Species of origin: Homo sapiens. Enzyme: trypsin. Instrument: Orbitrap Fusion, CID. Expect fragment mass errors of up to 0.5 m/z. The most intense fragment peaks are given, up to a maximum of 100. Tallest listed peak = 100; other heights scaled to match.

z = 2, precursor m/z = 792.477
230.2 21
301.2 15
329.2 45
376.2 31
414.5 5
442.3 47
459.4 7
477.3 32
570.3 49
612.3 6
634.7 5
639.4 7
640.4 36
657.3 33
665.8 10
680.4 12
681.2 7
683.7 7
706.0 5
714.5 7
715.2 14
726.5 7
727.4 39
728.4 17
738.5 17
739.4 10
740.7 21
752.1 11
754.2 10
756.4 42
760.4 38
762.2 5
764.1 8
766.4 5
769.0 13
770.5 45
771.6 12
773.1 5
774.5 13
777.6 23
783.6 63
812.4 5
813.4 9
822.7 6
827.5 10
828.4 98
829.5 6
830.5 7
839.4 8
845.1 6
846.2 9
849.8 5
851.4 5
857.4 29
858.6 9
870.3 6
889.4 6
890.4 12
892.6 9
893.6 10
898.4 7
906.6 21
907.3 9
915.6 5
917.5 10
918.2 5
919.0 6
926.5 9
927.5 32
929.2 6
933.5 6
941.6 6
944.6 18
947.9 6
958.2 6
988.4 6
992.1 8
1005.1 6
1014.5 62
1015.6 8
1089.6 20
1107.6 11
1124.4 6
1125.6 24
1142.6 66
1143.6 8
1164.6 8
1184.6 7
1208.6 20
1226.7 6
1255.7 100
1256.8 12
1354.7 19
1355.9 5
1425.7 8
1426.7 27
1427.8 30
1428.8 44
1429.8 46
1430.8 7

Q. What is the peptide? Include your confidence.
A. [TMT6plex]-VIQSVTSYTK[TMT6plex]
How sure: near certain, 99%

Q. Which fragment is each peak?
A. y1 = 376.2; y2 = 477.3; y3 = 640.4; y4 = 727.4; y5 = 828.4; y6 = 927.5; y7 = 1014.5; y8 = 1142.6; y9 = 1255.7; b1 = 329.2; b2 = 442.3; b3 = 570.3; b4 = 657.3; b5 = 756.4; b6 = 857.4; b7 = 944.6; b8 = 1107.6; b9 = 1208.6; y2-H2O = 459.4; y8-NH3 = 1125.6; b4-H2O = 639.4; b5-H2O = 738.5; b6-H2O = 839.4; b7-H2O = 926.5; b8-H2O = 1089.6; a1 = 301.2; precursor-H2O++ = 783.6; y4 M+1 = 728.4; b6 M+1 = 858.6; y7 M+1 = 1015.6; y8 M+1 = 1143.6; y9 M+1 = 1256.8

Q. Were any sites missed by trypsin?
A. The peptide contains none.